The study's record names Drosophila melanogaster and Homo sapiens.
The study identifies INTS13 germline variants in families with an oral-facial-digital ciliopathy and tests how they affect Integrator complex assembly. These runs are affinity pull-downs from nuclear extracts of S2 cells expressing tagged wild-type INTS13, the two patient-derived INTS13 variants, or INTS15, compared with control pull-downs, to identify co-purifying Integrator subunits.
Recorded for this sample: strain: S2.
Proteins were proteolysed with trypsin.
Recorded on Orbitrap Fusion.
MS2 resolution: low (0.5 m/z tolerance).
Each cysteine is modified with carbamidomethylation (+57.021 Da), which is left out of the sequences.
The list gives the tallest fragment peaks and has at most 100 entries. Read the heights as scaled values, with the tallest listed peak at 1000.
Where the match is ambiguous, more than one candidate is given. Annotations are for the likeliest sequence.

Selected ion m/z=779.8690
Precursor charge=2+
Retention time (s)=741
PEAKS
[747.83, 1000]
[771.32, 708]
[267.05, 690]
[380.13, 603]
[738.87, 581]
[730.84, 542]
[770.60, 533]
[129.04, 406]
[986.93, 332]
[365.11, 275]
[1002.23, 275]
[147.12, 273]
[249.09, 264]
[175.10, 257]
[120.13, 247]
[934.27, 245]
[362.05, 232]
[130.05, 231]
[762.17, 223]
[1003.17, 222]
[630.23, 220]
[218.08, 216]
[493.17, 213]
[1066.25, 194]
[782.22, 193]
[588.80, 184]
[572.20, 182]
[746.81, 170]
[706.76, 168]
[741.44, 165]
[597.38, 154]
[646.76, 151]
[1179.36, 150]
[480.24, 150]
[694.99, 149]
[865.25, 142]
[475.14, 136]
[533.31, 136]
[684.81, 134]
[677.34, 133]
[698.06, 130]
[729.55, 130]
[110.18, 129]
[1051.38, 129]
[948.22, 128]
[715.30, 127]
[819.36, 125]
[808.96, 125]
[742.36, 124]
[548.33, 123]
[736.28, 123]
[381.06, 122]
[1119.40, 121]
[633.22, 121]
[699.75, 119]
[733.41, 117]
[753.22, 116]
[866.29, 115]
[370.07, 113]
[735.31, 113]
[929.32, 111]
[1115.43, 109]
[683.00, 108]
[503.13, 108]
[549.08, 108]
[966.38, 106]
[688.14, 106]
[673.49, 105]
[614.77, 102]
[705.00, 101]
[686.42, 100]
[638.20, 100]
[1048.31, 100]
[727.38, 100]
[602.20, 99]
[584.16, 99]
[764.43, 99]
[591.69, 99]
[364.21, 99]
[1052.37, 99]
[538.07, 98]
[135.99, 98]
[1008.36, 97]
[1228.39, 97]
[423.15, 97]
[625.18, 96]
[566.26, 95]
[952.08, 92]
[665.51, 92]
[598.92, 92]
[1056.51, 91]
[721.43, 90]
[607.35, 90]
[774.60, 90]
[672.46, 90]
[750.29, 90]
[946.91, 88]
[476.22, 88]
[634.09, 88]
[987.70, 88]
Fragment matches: y1 +K 147.12, y2 +A 218.08, y3 +F 365.11, y4 +D 480.24, y6 +AS 638.20, y8 +GS 782.22, y9 +M(+15.99) 929.32, y10 +H 1066.25, y11 +L 1179.36, y12++ +L 646.76, y13++ +H 715.30, b2 +EH 267.05, b3 +L 380.13, b4 +L 493.17, b5 +H 630.23, y1-H2O 129.04, y10-H2O 1048.31, b2-H2O 249.09, b3-H2O 362.05, b4-H2O 475.14, a5 602.20, precursor-H2O++ 770.60, immonium F 120.13, b3 isotope 381.06
First choice: EHLLHM(+15.99)GSASDFAK (0.99)
Molecular formula: C67H103N19O22S
Error: -0.7 ppm
Intensity explained: 33%
Bonds covered: 11 of 13
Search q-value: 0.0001
Measured neutral mass: 1557.723 Da